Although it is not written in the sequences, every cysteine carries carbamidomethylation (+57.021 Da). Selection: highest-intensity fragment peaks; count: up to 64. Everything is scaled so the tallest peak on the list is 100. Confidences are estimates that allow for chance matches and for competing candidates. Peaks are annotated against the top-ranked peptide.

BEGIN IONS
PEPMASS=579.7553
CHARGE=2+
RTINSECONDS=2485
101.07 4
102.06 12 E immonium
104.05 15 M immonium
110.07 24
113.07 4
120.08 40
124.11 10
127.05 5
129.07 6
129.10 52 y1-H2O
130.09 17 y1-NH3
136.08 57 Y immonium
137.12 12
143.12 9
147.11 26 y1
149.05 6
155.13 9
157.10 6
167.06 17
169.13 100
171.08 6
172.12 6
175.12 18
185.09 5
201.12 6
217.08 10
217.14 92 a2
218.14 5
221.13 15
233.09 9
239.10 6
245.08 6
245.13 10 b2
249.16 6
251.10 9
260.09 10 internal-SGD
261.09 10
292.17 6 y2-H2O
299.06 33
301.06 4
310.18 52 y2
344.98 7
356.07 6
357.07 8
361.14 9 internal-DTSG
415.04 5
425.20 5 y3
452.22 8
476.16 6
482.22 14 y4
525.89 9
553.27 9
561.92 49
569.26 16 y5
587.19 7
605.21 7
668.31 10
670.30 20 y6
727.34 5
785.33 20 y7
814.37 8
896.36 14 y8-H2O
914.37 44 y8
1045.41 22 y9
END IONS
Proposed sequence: IMEDTSGDYK (99%)
Mods: none
Formula: C48H75N11O20S
Monoisotopic mass: 1157.4911 Da
Error: +4.3 ppm
Precursor neutral mass: 1157.496 Da

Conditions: The sample was taken from Homo sapiens. The sample: material: breast tumour tissue (FFPE) spiked with super-SILAC mix. Fragmentation by HCD.